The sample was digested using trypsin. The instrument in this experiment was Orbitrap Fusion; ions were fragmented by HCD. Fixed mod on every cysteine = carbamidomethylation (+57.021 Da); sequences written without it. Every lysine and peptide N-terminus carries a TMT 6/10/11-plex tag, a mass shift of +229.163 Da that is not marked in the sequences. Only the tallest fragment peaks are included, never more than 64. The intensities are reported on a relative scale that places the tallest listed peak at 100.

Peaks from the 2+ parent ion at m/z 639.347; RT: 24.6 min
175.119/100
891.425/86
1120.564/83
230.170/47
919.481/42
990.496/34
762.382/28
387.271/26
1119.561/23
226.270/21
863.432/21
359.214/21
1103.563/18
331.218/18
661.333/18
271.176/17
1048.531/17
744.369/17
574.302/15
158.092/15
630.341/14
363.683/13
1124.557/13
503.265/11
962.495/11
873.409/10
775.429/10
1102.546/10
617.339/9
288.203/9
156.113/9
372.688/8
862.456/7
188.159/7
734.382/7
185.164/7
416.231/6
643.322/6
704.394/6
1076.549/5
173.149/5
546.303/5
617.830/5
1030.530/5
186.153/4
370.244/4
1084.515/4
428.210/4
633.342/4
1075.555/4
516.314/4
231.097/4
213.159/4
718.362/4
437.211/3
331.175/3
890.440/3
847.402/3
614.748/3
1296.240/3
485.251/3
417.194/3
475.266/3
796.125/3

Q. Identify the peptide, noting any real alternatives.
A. EGSASTEVLR
Chance of being right: 99%
Also possible: none

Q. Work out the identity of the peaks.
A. 158.092 (y1-NH3), 175.119 (y1), 185.164 (int. VL-CO), 213.159 (int. VL), 230.170 (cleaved tag), 231.097 (int. TE), 271.176 (y2-NH3), 288.203 (y2), 331.218 (a1), 359.214 (b1), 370.244 (y3-NH3), 387.271 (y3), 416.231 (b2), 417.194 (int. STEV), 475.266 (a3), 485.251 (b3-H2O), 503.265 (b3), 516.314 (y4), 546.303 (a4), 574.302 (b4), 630.341 (p-H2O 2+), 633.342 (a5), 643.322 (b5-H2O), 661.333 (b5), 704.394 (y6), 734.382 (a6), 744.369 (b6-H2O), 762.382 (b6), 775.429 (y7), 862.456 (y8), 863.432 (a7), 873.409 (b7-H2O), 891.425 (b7), 919.481 (y9), 962.495 (a8), 990.496 (b8)